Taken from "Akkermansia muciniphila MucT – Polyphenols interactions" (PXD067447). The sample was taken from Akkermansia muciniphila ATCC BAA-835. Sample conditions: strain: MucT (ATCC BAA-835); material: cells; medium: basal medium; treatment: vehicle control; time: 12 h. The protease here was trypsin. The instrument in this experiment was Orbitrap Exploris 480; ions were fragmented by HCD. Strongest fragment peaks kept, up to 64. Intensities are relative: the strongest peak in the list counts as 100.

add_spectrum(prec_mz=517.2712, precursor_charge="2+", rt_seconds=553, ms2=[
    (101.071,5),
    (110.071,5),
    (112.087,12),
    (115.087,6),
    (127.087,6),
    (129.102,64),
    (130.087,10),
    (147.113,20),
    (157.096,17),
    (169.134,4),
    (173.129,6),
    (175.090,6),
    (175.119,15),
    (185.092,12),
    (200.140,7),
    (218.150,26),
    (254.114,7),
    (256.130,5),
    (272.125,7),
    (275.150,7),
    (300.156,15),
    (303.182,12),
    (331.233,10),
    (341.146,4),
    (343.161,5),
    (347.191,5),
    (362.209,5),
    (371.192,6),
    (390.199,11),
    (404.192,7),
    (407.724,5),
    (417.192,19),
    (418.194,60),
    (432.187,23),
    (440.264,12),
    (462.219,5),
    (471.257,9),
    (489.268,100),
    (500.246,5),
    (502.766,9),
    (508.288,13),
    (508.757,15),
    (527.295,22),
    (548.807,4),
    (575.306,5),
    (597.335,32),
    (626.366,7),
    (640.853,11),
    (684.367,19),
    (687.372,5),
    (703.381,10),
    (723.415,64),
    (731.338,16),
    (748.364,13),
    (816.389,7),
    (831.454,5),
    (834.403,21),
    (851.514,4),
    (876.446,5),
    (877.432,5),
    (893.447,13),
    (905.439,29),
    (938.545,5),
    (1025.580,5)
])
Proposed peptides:
  KAMQIDEAK, probability 0.99
Modified residues: none
Elemental formula: C43H76N12O15S
Monoisotopic mass: 1032.5274 Da
Precursor error: +0.5 ppm
Explained intensity: 25%
Backbone bonds with an ion: 7 of 8
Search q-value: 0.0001
From protein: Trigger factor (tig, B2UQZ3)
Residues: 286-294
Taxon: Akkermansia muciniphila
Neutral mass: 1032.528 Da
Order not shown by the fragments: M3-Q4
Peaks accounted for:
immonium Q	101.071
y1-H2O	129.102
y1-NH3	130.087
y1	147.113
b2	200.140
y2	218.150
a3	303.182
y3	347.191
y4	462.219
prec-NH3(2+)	508.757
y5	575.306
b7	816.389
y7	834.403
y8	905.439
Further peaks fit a co-eluting peptide: SPSSPASSKPVSPPAR/3 at m/z 517.94, with y1 175.119, b2 185.092, b3 272.125, y4 440.264, y5 527.295, y6 626.366, y7 723.415, y8 851.514, y9 938.545, y10 1025.580